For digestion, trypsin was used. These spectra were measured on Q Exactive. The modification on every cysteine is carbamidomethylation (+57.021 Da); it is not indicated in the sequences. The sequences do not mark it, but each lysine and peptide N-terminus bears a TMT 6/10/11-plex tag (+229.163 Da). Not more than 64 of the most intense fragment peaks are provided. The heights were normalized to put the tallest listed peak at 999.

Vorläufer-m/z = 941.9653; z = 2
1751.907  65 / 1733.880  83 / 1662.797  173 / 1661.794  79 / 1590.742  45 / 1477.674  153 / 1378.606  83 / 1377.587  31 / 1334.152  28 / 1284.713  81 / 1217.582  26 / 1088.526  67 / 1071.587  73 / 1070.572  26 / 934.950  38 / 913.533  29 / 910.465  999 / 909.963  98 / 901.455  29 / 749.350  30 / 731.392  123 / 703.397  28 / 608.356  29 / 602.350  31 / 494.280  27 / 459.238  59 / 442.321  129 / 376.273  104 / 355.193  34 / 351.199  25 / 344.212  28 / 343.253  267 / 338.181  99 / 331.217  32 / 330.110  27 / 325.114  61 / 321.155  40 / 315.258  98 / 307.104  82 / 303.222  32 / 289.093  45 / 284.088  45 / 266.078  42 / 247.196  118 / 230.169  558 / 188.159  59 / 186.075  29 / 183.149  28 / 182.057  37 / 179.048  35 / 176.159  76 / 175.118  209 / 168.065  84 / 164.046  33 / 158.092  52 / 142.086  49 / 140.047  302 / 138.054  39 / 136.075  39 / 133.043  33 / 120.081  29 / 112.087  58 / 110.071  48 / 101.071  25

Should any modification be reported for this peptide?
Yes, oxidation on M8.

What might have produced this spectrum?
  LVCEPIEM(+15.99)AQEYR (0.99)

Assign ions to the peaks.
101.07: Q immonium, 112.09: R-NH3 immonium, 133.04: C(cam) immonium, 136.08: Y immonium, 158.09: y1-NH3, 175.12: y1, 230.17: cleaved tag, 315.26: a1, 321.16: y2-NH3, 338.18: y2, 343.25: b1, 442.32: b2, 602.35: b3, 703.40: a4, 731.39: b4, 749.35: y6-CH4SO, 909.96: precursor-CH4SO++, 1070.57: b7, 1088.53: y9-CH4SO, 1217.58: y10-CH4SO

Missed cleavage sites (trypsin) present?
Zero missed sites.

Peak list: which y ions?
y1 and y2.

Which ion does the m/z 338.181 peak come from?
m/z 338.181 corresponds to y2, i.e. the last 2 residues (YR), charge 1+.